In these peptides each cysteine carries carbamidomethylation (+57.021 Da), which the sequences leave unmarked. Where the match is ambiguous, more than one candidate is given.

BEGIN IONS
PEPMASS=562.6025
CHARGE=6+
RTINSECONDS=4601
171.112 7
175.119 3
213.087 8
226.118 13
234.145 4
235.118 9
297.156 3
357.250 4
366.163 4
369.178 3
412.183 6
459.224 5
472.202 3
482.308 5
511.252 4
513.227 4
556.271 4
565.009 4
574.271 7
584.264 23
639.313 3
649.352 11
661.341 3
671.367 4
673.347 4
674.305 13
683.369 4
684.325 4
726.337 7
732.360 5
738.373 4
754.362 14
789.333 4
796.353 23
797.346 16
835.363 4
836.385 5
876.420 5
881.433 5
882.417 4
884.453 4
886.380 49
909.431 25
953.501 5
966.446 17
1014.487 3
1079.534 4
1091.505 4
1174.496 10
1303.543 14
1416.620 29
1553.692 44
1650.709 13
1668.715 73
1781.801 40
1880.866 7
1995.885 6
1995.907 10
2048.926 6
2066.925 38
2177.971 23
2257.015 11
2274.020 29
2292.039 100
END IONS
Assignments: y1 at 175.12; y3 at 472.20; y5 at 674.31; y6 at 789.33; y7 at 886.38; y8 at 1014.49; y9 at 1174.50; y10 at 1303.54; y11 at 1416.62; y12 at 1553.69; y13 at 1668.72; y14 at 1781.80; y15 at 1880.87; y16 at 1995.91; y17 at 2066.93; y19 at 2292.04; b2 at 171.11; b7 at 754.36; b9 at 966.45; b10 at 1079.53; b17(2+) at 909.43; y13-H2O at 1650.71; y17-H2O at 2048.93; y18-NH3 at 2177.97; y19-H2O at 2274.02; int PD at 213.09; int PQ at 226.12; int PH at 235.12; int PQA at 297.16; int PQAD at 412.18; int PQADV at 511.25; int PHMF at 513.23; int PHMFA at 584.26
Call: AVPHMFAPDIPQADVIN[+0.9840]HLECKPDTTHCR
Conf.: 98%
Alternatives: n/a
Monoisotopic mass: 3369.5693 Da; Bond coverage: 19 of 28; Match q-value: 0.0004; Protein: Uncharacterized protein (g.25157, A0A1B6EMT4); Protein positions: 61-89

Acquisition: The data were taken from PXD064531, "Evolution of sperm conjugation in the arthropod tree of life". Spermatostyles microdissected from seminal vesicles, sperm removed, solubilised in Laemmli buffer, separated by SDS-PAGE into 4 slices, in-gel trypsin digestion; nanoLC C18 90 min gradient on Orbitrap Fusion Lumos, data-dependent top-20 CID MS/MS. Recorded for this sample: organism: Cuerna striata; material: spermatostyles (pooled from several males); extract: SDS-PAGE gel slice, in-gel tryptic digest; fraction: gel slice 4. Digestion: trypsin. Instrument for these spectra: Orbitrap Fusion Lumos.